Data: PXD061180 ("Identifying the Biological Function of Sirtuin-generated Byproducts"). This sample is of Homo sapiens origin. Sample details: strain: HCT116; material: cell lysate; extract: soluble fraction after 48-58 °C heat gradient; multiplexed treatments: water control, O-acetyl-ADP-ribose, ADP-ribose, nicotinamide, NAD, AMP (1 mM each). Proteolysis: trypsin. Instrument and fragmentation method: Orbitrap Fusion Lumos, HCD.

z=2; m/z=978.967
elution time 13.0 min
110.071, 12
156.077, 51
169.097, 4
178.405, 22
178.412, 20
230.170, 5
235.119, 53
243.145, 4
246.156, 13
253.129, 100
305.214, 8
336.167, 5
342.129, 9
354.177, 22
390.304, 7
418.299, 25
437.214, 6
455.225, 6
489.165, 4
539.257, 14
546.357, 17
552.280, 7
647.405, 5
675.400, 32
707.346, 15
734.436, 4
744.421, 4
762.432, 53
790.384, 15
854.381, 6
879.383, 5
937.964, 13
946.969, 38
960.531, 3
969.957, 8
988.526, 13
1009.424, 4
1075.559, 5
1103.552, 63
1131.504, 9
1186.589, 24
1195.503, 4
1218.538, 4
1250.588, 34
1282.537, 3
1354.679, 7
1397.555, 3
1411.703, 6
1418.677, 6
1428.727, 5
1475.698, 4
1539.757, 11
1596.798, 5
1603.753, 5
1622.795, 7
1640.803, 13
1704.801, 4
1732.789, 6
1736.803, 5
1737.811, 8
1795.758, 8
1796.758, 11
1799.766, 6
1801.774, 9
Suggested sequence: (+304.21)-LQESPEDM(+15.99)PAGQTPH
Probability correct: 99%
Mods: a TMTpro tag on the N-terminus and oxidation on M8
Calculated monoisotopic mass: 1955.9219 Da
Matched intensity: 82%
Bond coverage: 12 of 14
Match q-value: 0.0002
Taxon: Homo sapiens
Termini: one end was not made by the enzyme
Explained peaks: imm H (110.071) | y1 (156.077) | int(PA) (169.097) | y2-H2O (235.119) | y2 (253.129) | tag ion (305.214) | y3-H2O (336.167) | int(PED) (342.129) | y3 (354.177) | a1 (390.304) | b1 (418.299) | int(PAGQT) (455.225) | int(PEDM(+15.99)) (489.165) | y5 (539.257) | b2 (546.357) | int(PAGQTP) (552.280) | a3 (647.405) | b3 (675.400) | y7 (707.346) | a4 (734.436) | b4-H2O (744.421) | b4 (762.432) | y8-CH4SO (790.384) | y8 (854.381) | parent-CH4SO²⁺ (946.969) | a6 (960.531) | parent-H2O²⁺ (969.957) | b6 (988.526) | a7 (1075.559) | b7 (1103.552) | y11-CH4SO (1131.504) | b8-CH4SO (1186.589) | y11 (1195.503) | y12-CH4SO (1218.538) | b8 (1250.588) | y12 (1282.537) | b10-CH4SO (1354.679) | b11-CH4SO (1411.703) | b10 (1418.677) | b11 (1475.698) | b12-CH4SO (1539.757) | b12 (1603.753) | b13-CH4SO (1640.803) | b13 (1704.801)